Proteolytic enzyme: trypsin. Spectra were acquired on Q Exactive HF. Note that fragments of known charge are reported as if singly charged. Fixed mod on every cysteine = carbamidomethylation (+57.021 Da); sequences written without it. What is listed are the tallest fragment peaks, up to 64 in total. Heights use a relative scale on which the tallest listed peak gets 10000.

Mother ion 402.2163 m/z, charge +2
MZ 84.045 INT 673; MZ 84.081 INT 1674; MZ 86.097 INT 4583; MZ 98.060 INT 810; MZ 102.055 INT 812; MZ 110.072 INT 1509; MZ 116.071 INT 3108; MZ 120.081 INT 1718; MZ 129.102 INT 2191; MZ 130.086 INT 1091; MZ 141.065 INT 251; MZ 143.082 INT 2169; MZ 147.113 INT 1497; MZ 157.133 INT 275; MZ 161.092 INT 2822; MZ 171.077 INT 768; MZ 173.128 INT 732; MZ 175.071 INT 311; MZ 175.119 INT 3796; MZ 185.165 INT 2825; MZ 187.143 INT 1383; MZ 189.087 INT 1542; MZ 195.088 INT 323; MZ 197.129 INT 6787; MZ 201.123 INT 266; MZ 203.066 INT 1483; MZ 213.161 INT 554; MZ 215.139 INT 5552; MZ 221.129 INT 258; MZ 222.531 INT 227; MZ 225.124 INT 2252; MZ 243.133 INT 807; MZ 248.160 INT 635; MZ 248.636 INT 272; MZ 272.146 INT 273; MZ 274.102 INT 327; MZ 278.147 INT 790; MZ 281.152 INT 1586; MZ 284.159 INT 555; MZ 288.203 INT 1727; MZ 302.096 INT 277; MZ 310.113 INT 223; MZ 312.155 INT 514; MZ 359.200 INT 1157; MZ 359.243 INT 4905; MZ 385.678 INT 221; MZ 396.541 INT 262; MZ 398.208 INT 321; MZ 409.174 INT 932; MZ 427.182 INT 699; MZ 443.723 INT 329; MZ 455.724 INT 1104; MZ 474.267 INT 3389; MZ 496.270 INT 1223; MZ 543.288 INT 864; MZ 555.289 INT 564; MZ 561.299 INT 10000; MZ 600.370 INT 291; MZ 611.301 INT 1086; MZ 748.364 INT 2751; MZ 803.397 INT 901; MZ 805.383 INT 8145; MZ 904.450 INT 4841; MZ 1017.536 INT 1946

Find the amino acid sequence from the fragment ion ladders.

Precursor (2+) at m/z 402.2163: neutral mass 802.418 Da.

Reading from the C-terminal end, the y series starts at water plus a proton (19.018):
y1 175.119: +156.101 = R
y2 288.203: +113.084 = L/I
y3 359.243: +71.040 = A
y4 474.267: +115.024 = D
y5 561.299: +87.032 = S
From the final y ion to the full peptide (MH+): 242.13 = tentatively E + L/I, or K + N, order unknown

What the steps support is <gap 242.13>SDALR; they leave the rest open. Any L could be I.

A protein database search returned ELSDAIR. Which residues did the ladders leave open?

- EL: calculated 242.127, observed 242.13
Calculated mass 802.418 Da; observed 802.418 Da.

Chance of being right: 98%
Assignments:
* 84.045 = imm(E-H2O)
* 86.097 = imm(L/I)
* 102.055 = a1
* 175.119 = y1
* 215.139 = a2
* 225.124 = b2-H2O
* 243.133 = b2
* 272.146 = y5-H2O++
* 274.102 = SDA internal
* 281.152 = y5++
* 288.203 = y2
* 312.155 = b3-H2O
* 359.243 = y3
* 427.182 = b4-H2O
* 474.267 = y4
* 543.288 = y5-H2O
* 561.299 = y5
* 611.301 = b6-H2O